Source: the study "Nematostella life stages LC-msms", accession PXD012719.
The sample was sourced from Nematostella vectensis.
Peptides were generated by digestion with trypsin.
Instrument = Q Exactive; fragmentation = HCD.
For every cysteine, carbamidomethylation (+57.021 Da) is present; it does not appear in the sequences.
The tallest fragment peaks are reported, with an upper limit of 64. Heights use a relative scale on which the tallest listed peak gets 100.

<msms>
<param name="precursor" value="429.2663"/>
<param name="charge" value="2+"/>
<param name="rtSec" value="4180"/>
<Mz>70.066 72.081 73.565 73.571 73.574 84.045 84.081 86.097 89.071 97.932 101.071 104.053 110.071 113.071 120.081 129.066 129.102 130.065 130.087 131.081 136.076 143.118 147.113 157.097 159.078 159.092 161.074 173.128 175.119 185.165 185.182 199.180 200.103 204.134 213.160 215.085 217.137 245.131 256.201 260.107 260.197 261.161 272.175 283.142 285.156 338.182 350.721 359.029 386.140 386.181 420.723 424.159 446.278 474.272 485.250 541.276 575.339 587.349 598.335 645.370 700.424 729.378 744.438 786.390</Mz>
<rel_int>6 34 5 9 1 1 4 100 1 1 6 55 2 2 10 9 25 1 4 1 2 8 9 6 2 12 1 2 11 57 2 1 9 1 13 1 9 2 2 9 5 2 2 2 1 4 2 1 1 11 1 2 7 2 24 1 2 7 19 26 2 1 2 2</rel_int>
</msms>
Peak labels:
* 147.113 = y1 +K
* 260.197 = y2 +I
* 446.278 = y3 +W
* 645.370 = y5 +AQ
* 744.438 = y6 +V
* 213.160 = b2 +LV
* 598.335 = b5 +AQW
* 129.102 = y1-18
* 130.087 = y1-17
* 185.165 = a2
* 256.201 = a3
* 200.103 = int. AQ
* 386.181 = int. AQW
* 485.250 = int. VAQW
* 72.081 = Imm-V
* 84.045 = Imm-Q-17
* 84.081 = Imm-K-17
* 86.097 = Imm-L/I
* 101.071 = Imm-Q
* 159.092 = Imm-W
ID: LVAQWIK
Match probability: 95%
Could also be: -
Modified residues: none
Molecular formula: C42H68N10O9
Error: +1.1 ppm
Matched intensity: 65%
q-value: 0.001
From protein: DNA mismatch repair protein MSH2 (NEMVEDRAFT_v1g188431, A7SD83)
Precursor neutral mass: 856.518 Da
Order not shown by the fragments: A3-Q4